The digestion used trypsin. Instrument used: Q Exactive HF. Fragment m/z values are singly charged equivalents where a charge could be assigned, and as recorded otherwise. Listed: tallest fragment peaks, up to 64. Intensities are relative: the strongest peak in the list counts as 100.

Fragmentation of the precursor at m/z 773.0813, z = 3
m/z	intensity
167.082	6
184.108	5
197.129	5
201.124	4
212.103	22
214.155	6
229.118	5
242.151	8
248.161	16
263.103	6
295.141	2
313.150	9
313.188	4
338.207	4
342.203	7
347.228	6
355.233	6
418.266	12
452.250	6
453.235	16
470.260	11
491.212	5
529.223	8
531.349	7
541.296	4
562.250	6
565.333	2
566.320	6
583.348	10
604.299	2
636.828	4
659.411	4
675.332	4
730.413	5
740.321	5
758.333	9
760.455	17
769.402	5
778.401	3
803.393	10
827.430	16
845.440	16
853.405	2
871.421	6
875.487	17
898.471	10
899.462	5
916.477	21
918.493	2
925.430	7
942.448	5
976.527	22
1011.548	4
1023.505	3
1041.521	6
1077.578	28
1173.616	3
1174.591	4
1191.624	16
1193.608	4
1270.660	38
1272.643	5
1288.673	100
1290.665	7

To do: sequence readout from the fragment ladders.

The precursor, m/z 773.0813 with charge state 3+, has neutral mass 2316.222 Da.

In the y series, reading runs from the C-terminus and begins at water plus a proton (19.018):
y2 248.161: +229.143 = possibly K + T
y3 347.228: +99.067 = V
y4 418.266: +71.038 = A
y5 531.349: +113.083 = L/I
y6 659.411: +128.062 = Q
y7 760.455: +101.044 = T
y8 875.487: +115.032 = D
y9 976.527: +101.040 = T
y10 1077.578: +101.051 = T
y11 1191.624: +114.046 = N
y12 1288.673: +97.049 = P
Step from the final y ion to the whole peptide (MH+): 1028.56 = a gap that this step does not resolve

The b ladder begins at 1.007 (a proton) and is read from the N-terminus:
b2 242.151: +241.144 = possibly L/I + Q
b3 355.233: +113.082 = L/I
b4 470.260: +115.027 = D
b5 583.348: +113.088 = L/I
b6 730.413: +147.065 = F
b7 845.440: +115.027 = D
b8 916.477: +71.037 = A

b 916.477 plus y 1288.673 differs from the neutral mass plus two protons by 113.09 = L/I

These steps get as far as [241.144]LDLFDALPNTTDTQLAV[229.143], leaving the gaps open. Read L as L or I.

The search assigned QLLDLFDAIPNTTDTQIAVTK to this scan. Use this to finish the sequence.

QL accounts for the 241.144 gap (calc. 241.143).
TK accounts for the 229.143 gap (calc. 229.143).
The peptide's calculated mass is 2316.221 Da.

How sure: confident
Ions assigned:
m/z 184.108: PN-CO internal
m/z 201.124: y4-NH3++
m/z 212.103: PN internal
m/z 214.155: a2
m/z 229.118: LD internal
m/z 242.151: b2
m/z 248.161: y2
m/z 263.103: FD internal
m/z 295.141: PNT-H2O internal
m/z 313.150: PNT internal
m/z 313.188: QIA internal
m/z 338.207: b3-NH3
m/z 342.203: LLD internal
m/z 347.228: y3
m/z 355.233: b3
m/z 418.266: y4
m/z 452.250: b4-H2O
m/z 453.235: b4-NH3
m/z 470.260: b4
m/z 491.212: DLFD internal
m/z 529.223: PNTTD internal
m/z 531.349: y5
m/z 565.333: b5-H2O
m/z 566.320: b5-NH3
m/z 583.348: b5
m/z 659.411: y6
m/z 730.413: b6
m/z 760.455: y7
m/z 827.430: b7-H2O
m/z 845.440: b7
m/z 875.487: y8
m/z 898.471: b8-H2O
m/z 916.477: b8
m/z 976.527: y9
m/z 1011.548: b9-H2O
m/z 1077.578: y10
m/z 1173.616: y11-H2O
m/z 1174.591: y11-NH3
m/z 1191.624: y11
m/z 1270.660: y12-H2O
m/z 1288.673: y12